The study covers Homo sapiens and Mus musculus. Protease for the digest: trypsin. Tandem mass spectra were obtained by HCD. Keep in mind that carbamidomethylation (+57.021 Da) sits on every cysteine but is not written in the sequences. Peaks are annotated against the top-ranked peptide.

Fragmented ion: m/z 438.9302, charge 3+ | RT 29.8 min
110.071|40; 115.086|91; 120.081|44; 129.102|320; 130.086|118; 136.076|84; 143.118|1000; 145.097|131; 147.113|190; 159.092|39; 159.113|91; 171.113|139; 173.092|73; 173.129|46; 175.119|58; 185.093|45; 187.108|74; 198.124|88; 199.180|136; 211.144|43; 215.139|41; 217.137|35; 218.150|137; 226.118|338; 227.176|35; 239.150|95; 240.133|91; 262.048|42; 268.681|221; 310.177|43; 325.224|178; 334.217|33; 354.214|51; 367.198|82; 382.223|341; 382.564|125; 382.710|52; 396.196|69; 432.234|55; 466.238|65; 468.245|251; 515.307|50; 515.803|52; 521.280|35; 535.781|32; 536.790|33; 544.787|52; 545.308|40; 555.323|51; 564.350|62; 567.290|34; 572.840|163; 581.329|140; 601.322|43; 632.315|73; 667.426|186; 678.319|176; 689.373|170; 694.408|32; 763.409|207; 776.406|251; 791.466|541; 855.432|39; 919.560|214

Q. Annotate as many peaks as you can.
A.
129.10,y(1)-H2O
130.09,y(1)-NH3
136.08,Imm-Y
143.12,a(2)
147.11,y(1)
171.11,b(2)
310.18,y(2)
354.21,internal PQK
367.20,y(3)
468.25,y(4)
515.31,y(9)-H2O++
515.80,y(9)-NH3++
564.35,internal PQKPI
572.84,y(10)++
581.33,y(5)
694.41,y(6)
791.47,y(7)
919.56,y(8)

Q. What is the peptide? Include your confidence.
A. GIPQKPIITGYK (99%)

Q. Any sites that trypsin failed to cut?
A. Zero missed sites.

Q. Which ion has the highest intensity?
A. m/z 143.118: a(2), the first 2 residues (GI), charge 1+, minus CO.